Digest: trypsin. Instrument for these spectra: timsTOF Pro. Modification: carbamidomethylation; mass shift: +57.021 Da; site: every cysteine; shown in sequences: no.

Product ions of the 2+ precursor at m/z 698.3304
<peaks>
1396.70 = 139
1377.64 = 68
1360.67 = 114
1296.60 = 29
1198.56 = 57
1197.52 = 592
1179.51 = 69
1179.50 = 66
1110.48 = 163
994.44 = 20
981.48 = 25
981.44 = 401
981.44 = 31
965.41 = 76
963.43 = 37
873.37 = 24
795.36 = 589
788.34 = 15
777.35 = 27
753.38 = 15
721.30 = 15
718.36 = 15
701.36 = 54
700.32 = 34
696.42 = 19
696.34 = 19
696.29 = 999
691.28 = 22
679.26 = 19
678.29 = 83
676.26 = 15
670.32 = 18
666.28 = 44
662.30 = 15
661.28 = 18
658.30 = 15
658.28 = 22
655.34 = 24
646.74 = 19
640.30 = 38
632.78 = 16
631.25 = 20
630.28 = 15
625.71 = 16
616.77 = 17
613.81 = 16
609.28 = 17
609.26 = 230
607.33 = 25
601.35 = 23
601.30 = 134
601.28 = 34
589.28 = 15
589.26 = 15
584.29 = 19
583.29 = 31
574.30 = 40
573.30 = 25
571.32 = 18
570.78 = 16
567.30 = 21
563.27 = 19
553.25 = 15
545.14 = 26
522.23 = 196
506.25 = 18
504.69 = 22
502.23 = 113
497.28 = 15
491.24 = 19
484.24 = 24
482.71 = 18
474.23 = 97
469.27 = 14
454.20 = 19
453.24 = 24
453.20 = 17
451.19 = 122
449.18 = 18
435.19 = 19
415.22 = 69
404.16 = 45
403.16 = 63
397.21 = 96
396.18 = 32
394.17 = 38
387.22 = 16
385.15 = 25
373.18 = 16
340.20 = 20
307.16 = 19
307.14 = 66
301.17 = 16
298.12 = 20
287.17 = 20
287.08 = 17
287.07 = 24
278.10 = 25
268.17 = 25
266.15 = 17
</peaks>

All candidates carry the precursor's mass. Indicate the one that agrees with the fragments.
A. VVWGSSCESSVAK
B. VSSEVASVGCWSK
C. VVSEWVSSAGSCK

C (VVSEWVSSAGSCK). Matched ions (b and y): 2 for A, 1 for B and 13 for C.

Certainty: very strong, 99%
Annotated peaks:
y2 307.14
y3 394.17
y4 451.19
y5 522.23
y6 609.26
y7 696.29
y8 795.36
y9 981.44
y10 1110.48
y11 1197.52
y12 1296.60
b4 415.22
b5 601.30
y7-H2O 678.29
y7-NH3 679.26
y8-H2O 777.35
y9-H2O 963.43
y9-NH3++ 482.71
y11-H2O 1179.51
b3-H2O 268.17
b4-H2O 397.21
b5-H2O 583.29
a4 387.22
a5 573.30
WVS internal 373.18
SEW-H2O internal 385.15
SEW internal 403.16
VSEW internal 502.23